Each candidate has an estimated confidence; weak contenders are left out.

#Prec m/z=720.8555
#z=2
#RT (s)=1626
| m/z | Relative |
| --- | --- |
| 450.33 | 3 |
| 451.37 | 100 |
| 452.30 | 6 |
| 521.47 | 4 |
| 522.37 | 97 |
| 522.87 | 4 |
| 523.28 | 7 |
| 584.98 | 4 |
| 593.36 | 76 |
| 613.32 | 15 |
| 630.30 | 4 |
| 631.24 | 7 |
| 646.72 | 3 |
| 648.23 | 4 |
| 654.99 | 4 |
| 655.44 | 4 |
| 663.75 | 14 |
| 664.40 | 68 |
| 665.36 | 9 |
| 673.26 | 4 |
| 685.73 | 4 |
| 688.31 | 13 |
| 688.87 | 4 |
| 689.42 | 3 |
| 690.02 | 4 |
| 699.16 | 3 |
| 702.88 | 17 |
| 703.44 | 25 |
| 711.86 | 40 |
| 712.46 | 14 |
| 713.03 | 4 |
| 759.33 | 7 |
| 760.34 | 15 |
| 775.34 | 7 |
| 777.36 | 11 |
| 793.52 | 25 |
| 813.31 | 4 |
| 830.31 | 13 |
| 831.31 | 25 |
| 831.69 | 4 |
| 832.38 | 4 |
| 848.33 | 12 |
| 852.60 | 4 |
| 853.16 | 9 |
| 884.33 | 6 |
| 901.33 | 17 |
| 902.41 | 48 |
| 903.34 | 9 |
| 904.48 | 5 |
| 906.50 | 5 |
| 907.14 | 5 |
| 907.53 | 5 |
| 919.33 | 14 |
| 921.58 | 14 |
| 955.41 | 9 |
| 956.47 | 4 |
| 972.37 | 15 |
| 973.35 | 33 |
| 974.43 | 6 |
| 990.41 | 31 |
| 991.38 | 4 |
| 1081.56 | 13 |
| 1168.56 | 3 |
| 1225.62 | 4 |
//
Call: NTGSC(+57.02)QEAAAK(+304.21) (high)
Mods: carbamidomethylation on C5 and a TMTpro tag on K11 | Elemental formula: C51[13C]7H98N16[15N]2O22S | Precursor error: -2.4 ppm | Bonds covered: 10 of 10 | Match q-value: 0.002 | Protein: Serine palmitoyltransferase 2 (SPTLC2, O15270) | Protein's organism: Homo sapiens | Observed mass: 1439.696 Da | Stretches of unproven order: none
Peak labels: 451.37 y1 | 452.30 y1 iso1 | 522.37 y2 | 584.98 y8^2 | 593.36 y3 | 613.32 y9^2 | 630.30 b6-18 | 631.24 b6-17 | 648.23 b6 | 663.75 y10^2 | 664.40 y4 | 665.36 y4 iso1 | 711.86 parent-18^2 | 759.33 b7-18 | 760.34 b7-17 | 777.36 b7 | 793.52 y5 | 830.31 b8-18 | 831.31 b8-17 | 848.33 b8 | 901.33 b9-18 | 919.33 b9 | 921.58 y6 | 972.37 b10-18 | 973.35 b10-17 | 974.43 b10-17 iso1 | 990.41 b10 | 991.38 b10 iso1 | 1081.56 y7 | 1168.56 y8 | 1225.62 y9

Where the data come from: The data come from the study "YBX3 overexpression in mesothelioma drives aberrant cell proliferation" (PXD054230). Biological source: Homo sapiens. Conditions of this sample: material: cultured cells; mixed conditions: mesothelioma patient-derived cell lines 7T, 8T, 13T and healthy primary control cells. Proteins were subjected to digestion with trypsin. Spectra were acquired by CID fragmentation; the instrument was Orbitrap Fusion Lumos. Fragment masses are of low resolution, good to about 0.5 m/z.